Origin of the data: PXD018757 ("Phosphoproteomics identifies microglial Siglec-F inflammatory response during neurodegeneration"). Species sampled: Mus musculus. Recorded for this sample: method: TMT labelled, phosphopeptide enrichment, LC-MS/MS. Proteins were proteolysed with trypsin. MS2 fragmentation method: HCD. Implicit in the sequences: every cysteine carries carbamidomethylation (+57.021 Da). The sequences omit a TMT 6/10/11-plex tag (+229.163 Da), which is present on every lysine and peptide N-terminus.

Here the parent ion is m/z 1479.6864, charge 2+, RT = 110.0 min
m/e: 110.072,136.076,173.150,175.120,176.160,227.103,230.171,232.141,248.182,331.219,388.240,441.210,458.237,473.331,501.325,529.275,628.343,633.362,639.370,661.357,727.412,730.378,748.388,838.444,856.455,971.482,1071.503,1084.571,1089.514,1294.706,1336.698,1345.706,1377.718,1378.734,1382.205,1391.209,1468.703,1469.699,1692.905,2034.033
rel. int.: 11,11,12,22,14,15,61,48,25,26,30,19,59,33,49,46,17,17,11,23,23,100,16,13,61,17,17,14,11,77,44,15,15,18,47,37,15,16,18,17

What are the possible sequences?
1. TGLCSPEDNS(+79.97)LT(+79.97)PLLDEVVAPEGR	very likely
2. TGLCS(+79.97)PEDNSLT(+79.97)PLLDEVVAPEGR	long shot

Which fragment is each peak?
y1 = 175.120 | int PE = 227.103 | whole tag = 230.171 | y2 = 232.141 | b1 = 331.219 | b2 = 388.240 | y4-NH3 = 441.210 | y4 = 458.237 | a3 = 473.331 | b3 = 501.325 | y5 = 529.275 | y6 = 628.343 | a4 = 633.362 | b4 = 661.357 | y7 = 727.412 | b5-H2O = 730.378 | b5 = 748.388 | y8-H2O = 838.444 | y8 = 856.455 | y9 = 971.482 | b8-H2O = 1071.503 | y10 = 1084.571 | b8 = 1089.514 | y12 = 1294.706

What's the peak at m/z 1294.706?
m/z 1294.706 is assigned as y12, that is, the last 12 residues (PLLDEVVAPEGR), charge 1+.